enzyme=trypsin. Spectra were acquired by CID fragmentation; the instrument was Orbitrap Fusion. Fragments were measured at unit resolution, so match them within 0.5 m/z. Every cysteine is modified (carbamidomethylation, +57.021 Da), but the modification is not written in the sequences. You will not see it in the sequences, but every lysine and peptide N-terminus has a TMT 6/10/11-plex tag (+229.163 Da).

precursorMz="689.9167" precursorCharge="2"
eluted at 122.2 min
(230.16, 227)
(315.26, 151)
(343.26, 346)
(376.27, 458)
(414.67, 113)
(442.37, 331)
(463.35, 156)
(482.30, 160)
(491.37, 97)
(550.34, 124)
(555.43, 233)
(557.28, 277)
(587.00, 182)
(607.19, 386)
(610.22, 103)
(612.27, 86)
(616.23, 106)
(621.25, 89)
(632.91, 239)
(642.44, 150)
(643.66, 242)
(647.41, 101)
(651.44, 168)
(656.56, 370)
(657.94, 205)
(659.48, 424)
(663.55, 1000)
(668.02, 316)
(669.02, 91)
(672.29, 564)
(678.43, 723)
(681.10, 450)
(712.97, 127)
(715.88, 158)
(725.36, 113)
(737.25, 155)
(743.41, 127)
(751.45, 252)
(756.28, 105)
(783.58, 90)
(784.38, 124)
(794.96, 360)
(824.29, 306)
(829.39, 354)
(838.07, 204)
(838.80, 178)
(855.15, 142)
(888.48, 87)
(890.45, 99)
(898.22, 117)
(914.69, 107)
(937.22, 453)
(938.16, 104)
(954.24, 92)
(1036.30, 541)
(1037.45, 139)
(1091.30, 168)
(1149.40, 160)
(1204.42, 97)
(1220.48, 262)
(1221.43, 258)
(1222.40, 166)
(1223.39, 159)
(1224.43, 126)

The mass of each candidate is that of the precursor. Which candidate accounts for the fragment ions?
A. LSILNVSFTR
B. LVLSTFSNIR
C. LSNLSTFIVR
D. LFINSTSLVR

B: LVLSTFSNIR. How many b and y ions match? 4 for A, 12 for B, 3 for C and 3 for D.

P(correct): 0.99
Assignments: 315.26 [a1], 343.26 [b1], 442.37 [b2], 555.43 [b3], 642.44 [b4], 681.10 [precursor-H2O++], 725.36 [b5-H2O], 737.25 [y6], 743.41 [b5], 824.29 [y7], 890.45 [b6], 937.22 [y8], 938.16 [y8 13C], 1036.30 [y9], 1037.45 [y9 13C]